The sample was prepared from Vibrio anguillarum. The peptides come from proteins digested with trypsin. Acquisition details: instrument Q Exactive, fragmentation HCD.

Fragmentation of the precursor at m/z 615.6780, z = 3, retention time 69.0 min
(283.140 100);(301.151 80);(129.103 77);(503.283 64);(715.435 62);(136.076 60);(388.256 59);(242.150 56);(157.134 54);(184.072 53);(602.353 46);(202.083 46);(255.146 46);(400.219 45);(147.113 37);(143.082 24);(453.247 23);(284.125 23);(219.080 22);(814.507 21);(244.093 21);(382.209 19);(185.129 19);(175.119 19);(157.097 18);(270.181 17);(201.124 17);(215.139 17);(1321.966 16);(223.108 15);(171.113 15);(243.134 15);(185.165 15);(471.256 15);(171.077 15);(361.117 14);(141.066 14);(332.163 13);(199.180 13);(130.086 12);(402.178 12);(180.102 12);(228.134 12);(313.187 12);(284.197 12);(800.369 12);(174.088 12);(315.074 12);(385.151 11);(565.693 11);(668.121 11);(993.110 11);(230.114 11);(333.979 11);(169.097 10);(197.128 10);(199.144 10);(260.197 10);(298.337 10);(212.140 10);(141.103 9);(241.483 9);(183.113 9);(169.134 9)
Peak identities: 147.113 = y1, 260.197 = y2, 388.256 = y4, 503.283 = y5, 602.353 = y6, 715.435 = y7, 814.507 = y8, 202.083 = b2, 301.151 = b3, 400.219 = b4, 471.256 = b5, 129.103 = y1-18, 130.086 = y1-17, 184.072 = b2-18, 283.140 = b3-18, 382.209 = b4-18, 453.247 = b5-18, 174.088 = a2, 157.134 = internal AI-28, 171.113 = internal VA, 183.113 = internal TV-18, 185.129 = internal AI, 199.144 = internal VV, 201.124 = internal TV, 215.139 = internal IE-28, 242.150 = internal AGL, 243.134 = internal IE, 244.093 = internal EN, 270.181 = internal VVA, 284.197 = internal VAI
Top hit: [Carbamyl]-GTVVAIENGFVLVDAGLK, probability 0.85
Chemical formula: C83H137N21O26; Calculated mass: 1844.0044 Da; Explained intensity: 66%; Bonds covered: 11 of 17; Protein match: 30S ribosomal protein S1 (rpsA, A0A191W300); Organism: Vibrio anguillarum; Measured neutral mass: 1844.012 Da; Order not fixed by the main ion series: G1-T2, I6-F10, A15-G16